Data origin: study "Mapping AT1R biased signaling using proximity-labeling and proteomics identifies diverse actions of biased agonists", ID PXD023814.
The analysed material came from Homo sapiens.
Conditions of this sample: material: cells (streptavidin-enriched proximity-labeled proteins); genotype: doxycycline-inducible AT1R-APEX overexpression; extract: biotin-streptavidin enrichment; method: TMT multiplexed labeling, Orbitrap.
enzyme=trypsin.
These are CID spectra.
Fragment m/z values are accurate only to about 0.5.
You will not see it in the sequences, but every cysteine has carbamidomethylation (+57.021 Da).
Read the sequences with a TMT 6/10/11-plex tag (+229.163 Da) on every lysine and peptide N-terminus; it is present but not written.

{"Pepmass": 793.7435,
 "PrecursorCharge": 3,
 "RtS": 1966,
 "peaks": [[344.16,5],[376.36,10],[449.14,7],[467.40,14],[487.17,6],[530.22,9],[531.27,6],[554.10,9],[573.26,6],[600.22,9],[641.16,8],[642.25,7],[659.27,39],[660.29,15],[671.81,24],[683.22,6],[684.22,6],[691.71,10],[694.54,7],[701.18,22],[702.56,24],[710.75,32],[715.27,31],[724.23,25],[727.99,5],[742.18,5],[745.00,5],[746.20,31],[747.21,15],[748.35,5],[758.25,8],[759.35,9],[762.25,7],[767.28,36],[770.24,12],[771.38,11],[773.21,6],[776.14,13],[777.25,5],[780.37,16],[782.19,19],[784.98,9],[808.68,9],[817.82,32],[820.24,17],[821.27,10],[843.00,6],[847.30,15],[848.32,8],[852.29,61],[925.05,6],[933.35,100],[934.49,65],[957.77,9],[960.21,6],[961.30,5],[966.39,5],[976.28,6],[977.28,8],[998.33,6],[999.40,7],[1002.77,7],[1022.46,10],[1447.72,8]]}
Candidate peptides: {"ATSTTELPPEYLTSPLSQQS": "very likely, 90%"}
Mods: only the fixed ones
Formula: C101[13C]4H168N23[15N]O38
Backbone bonds with an ion: 7 of 19
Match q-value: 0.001
Measured neutral mass: 2378.209 Da
Residues the ladder does not order: A1-E6, P8-Y11, P15-L16, S17-S20
Annotation:
- 933.35: b7
- 934.49: b7 iso1
- 852.29: b14-H2O++
- 659.27: y6
- 767.28: b12++
- 710.75: b11++
- 817.82: b13++
- 746.20: y7
- 701.18: b11-H2O++
- 820.24: b6
- 660.29: y6 iso1
- 747.21: y7 iso1
- 847.30: y8
- 821.27: b6 iso1
- 641.16: y6-H2O
- 848.32: y8 iso1
- 449.14: y4
- 966.39: b16++